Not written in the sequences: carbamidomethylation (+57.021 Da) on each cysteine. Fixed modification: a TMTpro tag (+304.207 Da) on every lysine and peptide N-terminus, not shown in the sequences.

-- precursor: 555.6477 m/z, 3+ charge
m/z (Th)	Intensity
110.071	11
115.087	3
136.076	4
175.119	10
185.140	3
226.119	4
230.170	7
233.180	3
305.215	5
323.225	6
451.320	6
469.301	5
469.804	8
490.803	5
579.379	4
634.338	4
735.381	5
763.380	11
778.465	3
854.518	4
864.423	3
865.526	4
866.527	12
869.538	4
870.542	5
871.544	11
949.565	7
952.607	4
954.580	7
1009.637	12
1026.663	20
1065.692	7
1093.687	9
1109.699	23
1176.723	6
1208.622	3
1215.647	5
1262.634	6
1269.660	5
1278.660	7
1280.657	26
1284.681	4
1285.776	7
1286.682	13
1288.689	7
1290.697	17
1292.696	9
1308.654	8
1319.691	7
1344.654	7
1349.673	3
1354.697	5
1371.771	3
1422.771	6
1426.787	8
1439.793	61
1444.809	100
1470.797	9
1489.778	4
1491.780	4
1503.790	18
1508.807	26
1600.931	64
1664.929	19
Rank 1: KENLM[Oxidation]YSR [90%]
Elemental formula: C60[13C]14H123N15[15N]4O21S
Share of listed intensity explained: 11%
Backbone bonds with an ion: 3 of 7
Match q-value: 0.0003
Protein: G protein-regulated inducer of neurite outgrowth 1 (Gprin1, A0A8I6AJM0)
Protein's organism: Rattus norvegicus
Ions assigned: 136.076 is immonium Y, 175.119 is y1, 305.215 is intact tag, 490.803 is b3++, 735.381 is y6-CH4SO, 864.423 is y7-CH4SO, 952.607 is a3, 1065.692 is a4, 1093.687 is b4, 1176.723 is b5-CH4SO, 1664.929 is p

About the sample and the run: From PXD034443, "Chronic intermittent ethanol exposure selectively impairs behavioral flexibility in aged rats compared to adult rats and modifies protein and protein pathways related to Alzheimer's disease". The sample is from Rattus norvegicus. The sample: material: hippocampus; time: young adult (8 weeks old at start); tmt mix: ethanol gavage and water gavage rats; fraction: 11. Protease for the digest: trypsin. The spectra were recorded on Q Exactive HF.